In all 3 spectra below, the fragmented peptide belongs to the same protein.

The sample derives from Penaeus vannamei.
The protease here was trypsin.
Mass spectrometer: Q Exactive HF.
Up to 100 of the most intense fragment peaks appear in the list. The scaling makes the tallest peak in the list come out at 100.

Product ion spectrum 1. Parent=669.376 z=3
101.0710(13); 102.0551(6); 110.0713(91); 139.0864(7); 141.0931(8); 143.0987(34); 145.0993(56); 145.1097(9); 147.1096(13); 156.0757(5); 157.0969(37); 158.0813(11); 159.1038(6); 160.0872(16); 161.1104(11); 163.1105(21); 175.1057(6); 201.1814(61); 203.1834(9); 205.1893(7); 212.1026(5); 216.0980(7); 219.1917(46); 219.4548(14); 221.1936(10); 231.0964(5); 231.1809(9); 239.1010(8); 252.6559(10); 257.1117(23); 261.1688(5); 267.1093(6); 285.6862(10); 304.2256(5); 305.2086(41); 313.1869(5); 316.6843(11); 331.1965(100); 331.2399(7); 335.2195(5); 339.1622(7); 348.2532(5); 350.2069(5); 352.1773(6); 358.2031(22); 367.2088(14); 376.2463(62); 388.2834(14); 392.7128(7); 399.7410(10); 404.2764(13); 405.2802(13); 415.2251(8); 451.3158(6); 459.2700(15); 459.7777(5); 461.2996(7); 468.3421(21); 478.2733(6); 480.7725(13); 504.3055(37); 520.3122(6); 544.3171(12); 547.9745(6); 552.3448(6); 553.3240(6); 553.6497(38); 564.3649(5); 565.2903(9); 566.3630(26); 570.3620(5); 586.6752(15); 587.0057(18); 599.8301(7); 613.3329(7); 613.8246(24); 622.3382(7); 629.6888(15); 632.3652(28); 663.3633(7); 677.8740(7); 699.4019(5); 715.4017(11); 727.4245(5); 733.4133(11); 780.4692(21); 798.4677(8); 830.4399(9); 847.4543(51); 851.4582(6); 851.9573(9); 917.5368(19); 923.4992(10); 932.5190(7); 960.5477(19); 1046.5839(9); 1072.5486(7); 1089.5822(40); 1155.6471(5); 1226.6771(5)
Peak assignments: 101.0710 is imm(Q); 102.0551 is y1-H2O+; 110.0713 is imm(H); 231.0964 is y2-H2O+; 348.2532 is a1+; 376.2463 is b1+; 459.2700 is y5++; 504.3055 is b2+; 613.8246 is b8++; 632.3652 is b3+; 663.3633 is p-H2O+++; 715.4017 is b4-H2O+; 733.4133 is b4+; 780.4692 is y4+; 830.4399 is b5-NH3+; 847.4543 is b5+; 917.5368 is y5+; 960.5477 is b6+; 1046.5839 is y6+; 1072.5486 is b7-NH3+; 1089.5822 is b7+
Call: [iTRAQ8plex]-AQQTNIEHK[iTRAQ8plex]VET (99%)

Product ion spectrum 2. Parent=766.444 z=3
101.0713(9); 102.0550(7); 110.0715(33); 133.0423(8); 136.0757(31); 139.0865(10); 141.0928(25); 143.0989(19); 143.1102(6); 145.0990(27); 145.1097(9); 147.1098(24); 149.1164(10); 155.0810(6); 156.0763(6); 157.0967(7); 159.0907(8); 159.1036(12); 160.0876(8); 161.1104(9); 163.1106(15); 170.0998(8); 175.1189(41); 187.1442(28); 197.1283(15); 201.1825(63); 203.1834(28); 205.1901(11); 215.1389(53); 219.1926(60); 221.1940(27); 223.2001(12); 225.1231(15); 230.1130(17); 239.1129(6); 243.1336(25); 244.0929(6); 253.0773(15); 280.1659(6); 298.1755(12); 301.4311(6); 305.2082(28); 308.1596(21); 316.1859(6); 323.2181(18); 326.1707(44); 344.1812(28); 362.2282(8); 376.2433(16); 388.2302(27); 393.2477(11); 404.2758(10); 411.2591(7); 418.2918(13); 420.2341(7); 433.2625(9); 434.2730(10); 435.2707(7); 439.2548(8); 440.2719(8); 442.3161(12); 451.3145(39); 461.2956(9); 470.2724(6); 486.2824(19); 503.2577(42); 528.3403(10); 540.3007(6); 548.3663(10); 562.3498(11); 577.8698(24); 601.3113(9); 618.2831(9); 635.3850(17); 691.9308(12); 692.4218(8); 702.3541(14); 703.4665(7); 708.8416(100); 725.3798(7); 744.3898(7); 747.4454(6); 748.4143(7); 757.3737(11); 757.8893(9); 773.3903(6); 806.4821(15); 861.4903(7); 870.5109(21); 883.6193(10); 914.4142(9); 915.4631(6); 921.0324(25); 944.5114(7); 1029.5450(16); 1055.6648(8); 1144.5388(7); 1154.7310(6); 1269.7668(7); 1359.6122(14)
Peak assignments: 101.0713 is imm(Q); 102.0550 is a1+; 215.1389 is a2+; 225.1231 is b2-H2O+; 230.1130 is int TGA; 243.1336 is b2+; 316.1859 is a3+; 326.1707 is b3-H2O+; 344.1812 is b3+; 439.2548 is b4-H2O+; 442.3161 is y2++; 451.3145 is y1+; 528.3403 is y4++; 540.3007 is b5-H2O+; 577.8698 is y5++; 635.3850 is y6++; 691.9308 is y7++; 747.4454 is y8-NH3++; 806.4821 is y9++; 861.4903 is y11-H2O++; 870.5109 is y11++; 883.6193 is y2+; 915.4631 is b9+; 921.0324 is y12++; 1055.6648 is y4+; 1154.7310 is y5+; 1269.7668 is y6+
Call: ELTITGATQIDVGDK[iTRAQ8plex]K[iTRAQ8plex] (99%)

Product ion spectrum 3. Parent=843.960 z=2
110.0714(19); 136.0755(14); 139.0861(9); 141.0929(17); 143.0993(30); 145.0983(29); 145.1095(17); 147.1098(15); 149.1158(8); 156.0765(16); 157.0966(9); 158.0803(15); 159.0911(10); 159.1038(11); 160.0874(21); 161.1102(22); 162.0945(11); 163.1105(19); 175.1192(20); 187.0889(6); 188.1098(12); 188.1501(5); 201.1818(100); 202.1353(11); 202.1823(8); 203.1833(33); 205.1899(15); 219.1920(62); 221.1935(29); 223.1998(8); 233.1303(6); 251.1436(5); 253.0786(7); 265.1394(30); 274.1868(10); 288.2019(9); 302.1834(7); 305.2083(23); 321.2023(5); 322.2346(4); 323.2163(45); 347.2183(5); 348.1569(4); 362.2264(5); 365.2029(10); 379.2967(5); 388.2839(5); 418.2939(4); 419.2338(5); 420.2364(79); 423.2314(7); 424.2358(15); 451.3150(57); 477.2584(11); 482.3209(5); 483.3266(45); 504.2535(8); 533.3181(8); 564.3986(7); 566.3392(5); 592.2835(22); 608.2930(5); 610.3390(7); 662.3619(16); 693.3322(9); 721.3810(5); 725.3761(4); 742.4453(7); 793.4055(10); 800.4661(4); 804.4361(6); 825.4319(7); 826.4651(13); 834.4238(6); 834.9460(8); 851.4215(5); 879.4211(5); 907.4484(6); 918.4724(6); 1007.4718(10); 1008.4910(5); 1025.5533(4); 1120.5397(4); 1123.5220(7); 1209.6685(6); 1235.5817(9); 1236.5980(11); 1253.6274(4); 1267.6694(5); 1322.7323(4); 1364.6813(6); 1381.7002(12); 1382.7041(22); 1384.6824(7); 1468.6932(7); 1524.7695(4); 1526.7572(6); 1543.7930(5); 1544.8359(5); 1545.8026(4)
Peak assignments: 305.2083 is intact tag; 420.2364 is b1+; 451.3150 is y1+; 533.3181 is b2+; 564.3986 is y2+; 662.3619 is b3+; 793.4055 is b4+; 834.9460 is p-H2O++; 907.4484 is b5+; 1025.5533 is y6+; 1123.5220 is b7+; 1236.5980 is b8+; 1267.6694 is y8+
Call: [iTRAQ8plex]-DLEMNSELK[iTRAQ8plex] (99%)

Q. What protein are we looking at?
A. 40S ribosomal protein S7 (C7M84_012915, A0A3R7MSS7).

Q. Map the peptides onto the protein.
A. DLEMNSELK (75-83), ELTITGATQIDVGDKK (88-103), AQQTNIEHKVET (206-217).

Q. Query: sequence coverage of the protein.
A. Together they cover 37 out of 239 residues (15%).